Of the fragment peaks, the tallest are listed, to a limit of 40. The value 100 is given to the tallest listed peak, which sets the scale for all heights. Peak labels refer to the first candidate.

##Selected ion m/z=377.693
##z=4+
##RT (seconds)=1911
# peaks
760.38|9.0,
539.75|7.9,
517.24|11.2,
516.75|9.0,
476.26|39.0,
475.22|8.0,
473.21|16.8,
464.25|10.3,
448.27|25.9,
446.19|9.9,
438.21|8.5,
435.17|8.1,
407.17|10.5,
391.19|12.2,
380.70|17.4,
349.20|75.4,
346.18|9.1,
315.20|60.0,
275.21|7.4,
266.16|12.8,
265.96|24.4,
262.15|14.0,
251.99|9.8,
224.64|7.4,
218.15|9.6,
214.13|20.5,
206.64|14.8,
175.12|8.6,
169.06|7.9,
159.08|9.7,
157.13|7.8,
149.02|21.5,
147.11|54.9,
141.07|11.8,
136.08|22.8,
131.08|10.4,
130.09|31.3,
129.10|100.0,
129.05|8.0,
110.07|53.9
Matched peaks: y1 at 147.11 | y2 at 218.15 | y3 at 315.20 | y7 at 760.38 | y7²⁺ at 380.70 | y10²⁺ at 516.75 | b2 at 214.13 | b4 at 476.26 | y1-H2O at 129.10 | y1-NH3 at 130.09 | a3 at 349.20 | a4 at 448.27 | internal AS-CO at 131.08 | internal AS-H2O at 141.07 | internal AS at 159.08 | internal GYVA at 391.19 | internal SKDD at 446.19 | immonium Y at 136.08
Candidate peptides:
1. RGYVASNSKDDPAK - 90%
Modifications: none
Theoretical neutral mass: 1506.7427 Da
Share of listed intensity explained: 65%
Backbone bonds with an ion: 6 of 13
Stretches of unproven order: R1-G2, Y3-V4, A5-N7, S8-D11

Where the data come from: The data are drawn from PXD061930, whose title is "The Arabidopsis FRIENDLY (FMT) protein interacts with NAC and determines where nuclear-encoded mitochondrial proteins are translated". Taxon: Arabidopsis thaliana. Recorded for this sample: material: seedlings; time: 8 days growth, 6 h biotin labelling; medium: liquid medium; extract: streptavidin-purified biotinylated proteins, on-bead trypsin digest. Proteolysis was carried out with trypsin. Mass spectrometer used: Q Exactive Plus.